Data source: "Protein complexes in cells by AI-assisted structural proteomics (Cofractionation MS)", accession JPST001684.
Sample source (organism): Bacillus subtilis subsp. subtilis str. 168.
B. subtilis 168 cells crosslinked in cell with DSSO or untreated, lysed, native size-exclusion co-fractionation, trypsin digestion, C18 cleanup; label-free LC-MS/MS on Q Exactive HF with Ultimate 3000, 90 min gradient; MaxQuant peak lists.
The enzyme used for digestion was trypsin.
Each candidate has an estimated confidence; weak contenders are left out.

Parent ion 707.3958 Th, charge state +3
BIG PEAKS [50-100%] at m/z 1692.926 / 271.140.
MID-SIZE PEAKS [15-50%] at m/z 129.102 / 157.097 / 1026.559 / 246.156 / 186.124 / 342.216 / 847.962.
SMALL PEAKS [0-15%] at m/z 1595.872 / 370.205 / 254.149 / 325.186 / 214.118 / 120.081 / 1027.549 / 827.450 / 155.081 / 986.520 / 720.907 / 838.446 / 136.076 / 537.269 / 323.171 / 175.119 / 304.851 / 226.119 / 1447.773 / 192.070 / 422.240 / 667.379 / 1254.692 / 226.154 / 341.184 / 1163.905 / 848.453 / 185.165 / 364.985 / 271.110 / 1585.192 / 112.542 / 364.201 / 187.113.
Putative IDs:
#1 KKKAPSGESVLEVSSLSFAR: 90%
Molecular formula: C93H158N26O30
Calculated mass: 2119.1637 Da
Precursor mass error: +0.9 ppm
Intensity explained: 16%
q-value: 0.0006
Peaks accounted for: 175.119 y1, 246.156 y2, 129.102 b2++, 720.907 b14++, 120.081 F immonium